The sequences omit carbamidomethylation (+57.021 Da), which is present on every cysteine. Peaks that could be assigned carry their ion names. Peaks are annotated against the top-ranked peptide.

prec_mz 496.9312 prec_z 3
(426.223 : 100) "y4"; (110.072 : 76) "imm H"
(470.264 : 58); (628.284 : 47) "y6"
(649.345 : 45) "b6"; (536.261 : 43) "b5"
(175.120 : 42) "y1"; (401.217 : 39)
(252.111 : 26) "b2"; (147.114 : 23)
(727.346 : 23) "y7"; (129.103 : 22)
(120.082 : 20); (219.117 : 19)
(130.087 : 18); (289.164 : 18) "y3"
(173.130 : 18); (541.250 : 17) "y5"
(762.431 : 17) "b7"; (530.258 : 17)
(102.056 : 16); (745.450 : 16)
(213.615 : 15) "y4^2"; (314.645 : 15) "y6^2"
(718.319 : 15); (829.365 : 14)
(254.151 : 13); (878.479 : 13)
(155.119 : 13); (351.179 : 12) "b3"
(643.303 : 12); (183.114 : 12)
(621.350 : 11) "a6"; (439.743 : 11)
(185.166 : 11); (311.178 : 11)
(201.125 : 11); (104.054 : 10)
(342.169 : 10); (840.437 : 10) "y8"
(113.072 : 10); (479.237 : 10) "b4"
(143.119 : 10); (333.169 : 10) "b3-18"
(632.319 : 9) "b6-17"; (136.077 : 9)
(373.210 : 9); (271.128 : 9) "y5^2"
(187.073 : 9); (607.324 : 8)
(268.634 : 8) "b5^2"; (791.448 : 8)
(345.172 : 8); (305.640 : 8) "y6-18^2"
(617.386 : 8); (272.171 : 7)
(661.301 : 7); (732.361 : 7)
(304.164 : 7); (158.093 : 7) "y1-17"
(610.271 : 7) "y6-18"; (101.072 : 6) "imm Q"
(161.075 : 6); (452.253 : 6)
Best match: HNVQGIIVSN[+0.9840]HGGR
Probability: 0.99
Alternatives: none
Modifications: deamidation on N10
Elemental formula: C62H101N23O20
Mass error: +8.3 ppm
Bond coverage: 11 of 13
Organism: Homo sapiens

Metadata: Organism: Homo sapiens. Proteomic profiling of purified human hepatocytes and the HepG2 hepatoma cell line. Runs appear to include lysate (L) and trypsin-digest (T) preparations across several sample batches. Sample details: method: Q Exactive, LC-MS/MS. Proteolysis: trypsin. Fragmentation mode: HCD.